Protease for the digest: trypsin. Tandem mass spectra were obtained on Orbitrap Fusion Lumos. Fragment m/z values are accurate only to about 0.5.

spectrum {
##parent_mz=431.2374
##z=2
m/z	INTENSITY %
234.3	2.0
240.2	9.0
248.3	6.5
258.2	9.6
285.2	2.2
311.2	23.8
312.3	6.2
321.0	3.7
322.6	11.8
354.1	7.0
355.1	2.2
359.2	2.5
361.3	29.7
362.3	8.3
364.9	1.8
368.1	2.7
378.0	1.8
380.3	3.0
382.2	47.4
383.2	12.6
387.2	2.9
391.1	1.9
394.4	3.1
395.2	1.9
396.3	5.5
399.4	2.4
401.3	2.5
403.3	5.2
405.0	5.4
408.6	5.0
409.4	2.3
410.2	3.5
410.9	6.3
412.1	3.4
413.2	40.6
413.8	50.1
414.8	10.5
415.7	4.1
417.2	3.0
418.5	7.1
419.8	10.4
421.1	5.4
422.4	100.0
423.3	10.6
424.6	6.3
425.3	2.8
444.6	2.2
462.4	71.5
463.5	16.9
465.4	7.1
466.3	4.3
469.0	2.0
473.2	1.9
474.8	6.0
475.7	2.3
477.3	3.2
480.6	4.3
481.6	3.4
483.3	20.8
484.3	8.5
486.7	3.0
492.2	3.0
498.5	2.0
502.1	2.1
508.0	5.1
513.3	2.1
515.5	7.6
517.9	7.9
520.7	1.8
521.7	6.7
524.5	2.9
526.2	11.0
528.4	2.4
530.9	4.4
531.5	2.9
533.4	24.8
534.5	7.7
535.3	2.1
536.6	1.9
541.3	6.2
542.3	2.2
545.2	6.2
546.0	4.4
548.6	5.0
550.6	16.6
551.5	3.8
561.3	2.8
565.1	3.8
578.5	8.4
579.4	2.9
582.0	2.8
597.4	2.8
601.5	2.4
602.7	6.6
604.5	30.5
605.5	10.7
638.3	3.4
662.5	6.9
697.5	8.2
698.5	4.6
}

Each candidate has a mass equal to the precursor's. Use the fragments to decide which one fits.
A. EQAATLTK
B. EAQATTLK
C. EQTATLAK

A - EQAATLTK.

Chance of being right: 99%
Peak assignments:
m/z 422.4: p-H2O^2
m/z 462.4: y4
m/z 382.2: b4-H2O
m/z 604.5: y6
m/z 361.3: y3
m/z 533.4: y5
m/z 311.2: b3-H2O
m/z 483.3: b5-H2O
m/z 463.5: y4 M+1
m/z 605.5: y6 M+1
m/z 258.2: b2
m/z 240.2: b2-H2O
m/z 362.3: y3 M+1
m/z 697.5: b7-H2O
m/z 534.5: y5 M+1
m/z 248.3: y2
m/z 698.5: b7-H2O M+1